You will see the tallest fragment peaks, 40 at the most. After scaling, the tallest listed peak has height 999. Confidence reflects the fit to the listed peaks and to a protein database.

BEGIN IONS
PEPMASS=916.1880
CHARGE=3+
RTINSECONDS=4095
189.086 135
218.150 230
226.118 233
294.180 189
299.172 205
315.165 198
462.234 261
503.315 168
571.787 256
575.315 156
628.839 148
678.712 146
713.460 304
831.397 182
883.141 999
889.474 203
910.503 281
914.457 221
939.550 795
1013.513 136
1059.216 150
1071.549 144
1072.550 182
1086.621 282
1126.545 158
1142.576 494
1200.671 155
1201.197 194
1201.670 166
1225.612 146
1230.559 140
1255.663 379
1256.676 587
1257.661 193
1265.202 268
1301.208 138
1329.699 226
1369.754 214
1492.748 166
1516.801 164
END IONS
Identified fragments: 218.150 is y2 +AK, 1200.671 is b23^2+, 1265.202 is b24^2+ +E, 1256.676 is b24-17^2+, 910.503 is precursor-17^3+
Putative IDs:
1. VVTHGGRVLAVTAIRENLISALEEAK (confidence 60%)

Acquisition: The origin of the sample is Homo sapiens. Recorded for this sample: strain: HEK293; material: cell lysate; extract: GFP-Trap affinity pull-down. The protein sample was treated with trypsin for digestion. MS/MS on Q Exactive HF-X, fragmentation by HCD.